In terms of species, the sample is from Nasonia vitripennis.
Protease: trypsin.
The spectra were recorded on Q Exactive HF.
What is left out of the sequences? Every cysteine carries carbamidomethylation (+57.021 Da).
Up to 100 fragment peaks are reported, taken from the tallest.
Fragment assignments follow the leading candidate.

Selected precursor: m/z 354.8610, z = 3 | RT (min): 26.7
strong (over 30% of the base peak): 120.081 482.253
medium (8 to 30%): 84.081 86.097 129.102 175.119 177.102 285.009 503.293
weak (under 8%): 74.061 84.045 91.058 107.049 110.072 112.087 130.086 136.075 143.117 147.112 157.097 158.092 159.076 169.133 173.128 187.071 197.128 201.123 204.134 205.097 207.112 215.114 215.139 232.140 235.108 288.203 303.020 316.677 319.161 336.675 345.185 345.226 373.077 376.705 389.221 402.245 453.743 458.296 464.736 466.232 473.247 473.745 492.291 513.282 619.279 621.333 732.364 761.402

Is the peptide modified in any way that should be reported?
None to report.

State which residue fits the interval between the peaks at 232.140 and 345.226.
Here the gap is 113.086, a match for leucine or isoleucine (L/I) with its residue mass of 113.084.

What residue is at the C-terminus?
Arginine, i.e. R.

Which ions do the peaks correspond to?
| m/z | ion |
|---|---|
| 175.12 | y1 +R |
| 232.14 | y2 +G |
| 345.23 | y3 +I |
| 492.29 | y4 +F |
| 621.33 | y5 +E |
| 389.22 | y6^2 +R |
| 453.74 | y7^2 +E |
| 482.25 | y8^2 +G |
| 157.10 | b2 +VG |
| 158.09 | y1-NH3 |
| 215.11 | y2-NH3 |
| 473.25 | y8-H2O^2 |
| 473.75 | y8-NH3^2 |
| 129.10 | a2 |
| 159.08 | internal GE-CO |
| 187.07 | internal GE |
| 84.05 | immonium E-H2O |
| 86.10 | immonium L/I |
| 112.09 | immonium R-NH3 |
| 120.08 | immonium F |

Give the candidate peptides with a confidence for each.
VGEREFIGR
ID confidence: 99%

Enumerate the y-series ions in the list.
y1, y2, y3, y4, y5, y6, y7 and y8.

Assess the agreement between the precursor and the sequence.
A theoretical m/z of 354.8612 puts the error at -0.6 ppm.

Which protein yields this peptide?
DRBM domain-containing protein (A0A7M7QEL7), residues 351 to 359 (not unique: other genes encoding it, 1).